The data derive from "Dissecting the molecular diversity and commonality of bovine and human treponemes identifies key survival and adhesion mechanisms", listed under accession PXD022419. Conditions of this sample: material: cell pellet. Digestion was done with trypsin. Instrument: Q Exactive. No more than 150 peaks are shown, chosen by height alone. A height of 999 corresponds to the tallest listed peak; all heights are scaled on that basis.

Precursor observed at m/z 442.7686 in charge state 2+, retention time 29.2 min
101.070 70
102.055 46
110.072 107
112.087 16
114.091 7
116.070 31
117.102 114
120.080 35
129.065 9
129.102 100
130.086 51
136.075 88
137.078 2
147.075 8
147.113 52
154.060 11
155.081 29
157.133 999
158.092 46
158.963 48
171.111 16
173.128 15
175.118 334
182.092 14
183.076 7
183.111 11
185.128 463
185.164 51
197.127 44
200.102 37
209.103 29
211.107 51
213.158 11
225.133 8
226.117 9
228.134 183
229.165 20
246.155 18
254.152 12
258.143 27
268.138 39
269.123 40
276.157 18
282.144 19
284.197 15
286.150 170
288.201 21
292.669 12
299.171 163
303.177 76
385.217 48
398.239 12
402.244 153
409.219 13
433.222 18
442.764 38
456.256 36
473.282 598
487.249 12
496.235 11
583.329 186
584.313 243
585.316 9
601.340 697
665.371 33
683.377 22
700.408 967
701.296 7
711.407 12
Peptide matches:
#1 AIVQAVQR 99%
Modified residues: none
Elemental formula: C38H69N13O11
Mass error: -1.5 ppm
Intensity explained: 79%
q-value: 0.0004
Marked peaks: imm. Q at 101.070, imm. R-NH3 at 112.087, a2 at 157.133, y1-NH3 at 158.092, internal-AV at 171.111, y1 at 175.118, b2 at 185.128, internal-IV-CO at 185.164, internal-QA at 200.102, internal-IV at 213.158, internal-VQ at 228.134, b3 at 284.197, y2-NH3 at 286.150, internal-VQA at 299.171, y2 at 303.177, y3-NH3 at 385.217, internal-VQAV at 398.239, y3 at 402.244, y4-NH3 at 456.256, y4 at 473.282, y5-NH3 at 584.313, y5-NH3 isotope at 585.316, y5 at 601.340, y6-NH3 at 683.377, y6 at 700.408